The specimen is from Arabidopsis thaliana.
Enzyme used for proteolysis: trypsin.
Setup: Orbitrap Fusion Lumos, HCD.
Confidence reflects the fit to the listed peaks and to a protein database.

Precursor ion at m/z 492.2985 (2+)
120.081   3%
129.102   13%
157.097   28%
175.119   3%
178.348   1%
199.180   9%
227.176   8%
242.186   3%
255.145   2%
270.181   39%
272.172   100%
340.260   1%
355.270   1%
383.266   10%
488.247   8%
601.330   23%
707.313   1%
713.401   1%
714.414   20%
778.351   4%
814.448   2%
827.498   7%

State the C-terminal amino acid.
Arginine (R)

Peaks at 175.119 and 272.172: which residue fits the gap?
A gap of 97.053 fits proline (P), residue mass 97.053.

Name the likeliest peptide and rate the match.
1) [Carbamyl]-LLILTDPR [0.90]

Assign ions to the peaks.
m/z 129.102: a(1)+
m/z 157.097: b(1)+
m/z 175.119: y(1)+
m/z 199.180: int LI-CO
m/z 227.176: int LI
m/z 242.186: a(2)+
m/z 255.145: y(2)-NH3+
m/z 270.181: b(2)+
m/z 272.172: y(2)+
m/z 340.260: int LIL
m/z 355.270: a(3)+
m/z 383.266: b(3)+
m/z 488.247: y(4)+
m/z 601.330: y(5)+
m/z 714.414: y(6)+
m/z 827.498: y(7)+

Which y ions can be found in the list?
y1, y2, y4, y5, y6 and y7.

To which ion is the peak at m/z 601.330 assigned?
m/z 601.330 corresponds to y(5)+, i.e. the last 5 residues (LTDPR), charge 1+.